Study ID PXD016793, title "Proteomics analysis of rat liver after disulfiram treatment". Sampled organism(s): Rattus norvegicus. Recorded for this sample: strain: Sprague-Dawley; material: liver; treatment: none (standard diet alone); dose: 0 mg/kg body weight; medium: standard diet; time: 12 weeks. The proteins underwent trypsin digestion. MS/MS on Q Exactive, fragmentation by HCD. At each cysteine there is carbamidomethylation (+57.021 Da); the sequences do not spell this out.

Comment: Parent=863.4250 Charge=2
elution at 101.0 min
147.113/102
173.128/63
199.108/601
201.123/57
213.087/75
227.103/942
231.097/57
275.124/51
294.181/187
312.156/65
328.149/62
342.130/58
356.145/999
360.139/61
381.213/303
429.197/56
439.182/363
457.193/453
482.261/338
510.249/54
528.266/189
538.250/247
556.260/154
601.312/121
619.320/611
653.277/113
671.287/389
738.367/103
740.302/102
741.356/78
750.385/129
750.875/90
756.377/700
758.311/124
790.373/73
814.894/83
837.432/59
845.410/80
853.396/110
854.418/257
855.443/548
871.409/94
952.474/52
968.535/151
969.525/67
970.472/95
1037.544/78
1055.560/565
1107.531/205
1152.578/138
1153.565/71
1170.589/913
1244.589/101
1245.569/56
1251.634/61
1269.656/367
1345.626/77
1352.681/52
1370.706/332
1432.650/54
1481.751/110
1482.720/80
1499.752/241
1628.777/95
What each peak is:
  147.113 y1 +K
  294.181 y2 +F
  381.213 y3 +S
  482.261 y4 +T
  619.320 y5 +H
  756.377 y6 +H
  855.443 y7 +V
  968.535 y8 +I
  1055.560 y9 +S
  1170.589 y10 +D
  1269.656 y11 +V
  1370.706 y12 +T
  1499.752 y13 +E
  750.385 y13(2+)
  1628.777 y14 +E
  814.894 y14(2+)
  227.103 b2 +PE
  356.145 b3 +E
  457.193 b4 +T
  556.260 b5 +V
  671.287 b6 +D
  871.409 b8 +SI
  970.472 b9 +V
  1107.531 b10 +H
  1244.589 b11 +H
  1345.626 b12 +T
  790.373 b14(2+) +SF
  601.312 y5-H2O
  738.367 y6-H2O
  837.432 y7-H2O
  1037.544 y9-H2O
  1152.578 y10-H2O
  1153.565 y10-NH3
  1482.720 y13-NH3
  439.182 b4-H2O
  538.250 b5-H2O
  653.277 b6-H2O
  740.302 b7-H2O
  853.396 b8-H2O
  199.108 a2
  328.149 a3
  429.197 a4
  528.266 a5
  854.418 p-H2O(2+)
  173.128 internal-TV-CO
  201.123 internal-TV
  213.087 internal-ET-H2O
  231.097 internal-ET
  275.124 internal-HH
  342.130 internal-EET-H2O
  360.139 internal-EET
Proposed sequence: PEETVDSIVHHTSFK
Certainty: 99%
Mass error: -0.9 ppm
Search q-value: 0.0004
From protein: Sulfotransferase 1A1 (Sult1a1, P17988)
Protein positions: 212-226
Observed mass: 1724.835 Da
Specificity: one end was not made by the enzyme
Residues the ladder does not order: none